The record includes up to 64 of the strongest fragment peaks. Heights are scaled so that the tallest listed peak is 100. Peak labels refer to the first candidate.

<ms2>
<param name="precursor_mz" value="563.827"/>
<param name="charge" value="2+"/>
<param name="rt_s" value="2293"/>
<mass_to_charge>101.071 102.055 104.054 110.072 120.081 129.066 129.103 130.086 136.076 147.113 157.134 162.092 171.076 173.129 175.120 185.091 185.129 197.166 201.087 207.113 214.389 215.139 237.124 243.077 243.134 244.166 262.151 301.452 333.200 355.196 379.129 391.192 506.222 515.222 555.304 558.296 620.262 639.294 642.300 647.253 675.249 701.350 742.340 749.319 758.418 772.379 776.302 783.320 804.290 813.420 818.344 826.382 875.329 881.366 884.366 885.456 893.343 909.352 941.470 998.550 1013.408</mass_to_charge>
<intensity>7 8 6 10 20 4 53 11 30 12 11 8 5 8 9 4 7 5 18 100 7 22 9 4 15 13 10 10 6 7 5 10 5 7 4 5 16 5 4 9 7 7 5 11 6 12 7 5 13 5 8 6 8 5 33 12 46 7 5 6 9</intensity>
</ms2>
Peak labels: 147.113 (y1), 244.166 (y2), 701.350 (y7), 772.379 (y8), 885.456 (y9), 998.550 (y10), 129.103 (y1-H2O), 130.086 (y1-NH3), 355.196 (y3-H2O), 333.200 (b7-H2O++), 555.304 (precursor-NH3++), 102.055 (immonium E)
Match: KLIAAEGAEPK
Match confidence: 90%
Close rivals: none close
Calculated mass: 1125.6394 Da
Bond coverage: 6 of 10
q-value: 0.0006
From protein: Protein phosphatase 1, regulatory (Inhibitor) subunit 2 (PPP1R2, A0A0B8RZ91)
Residues: 103-113
Order not shown by the fragments: A5-E9

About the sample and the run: Organism: Sus scrofa domesticus. Proteolysis was carried out with trypsin. Measured on Q Exactive HF (HCD).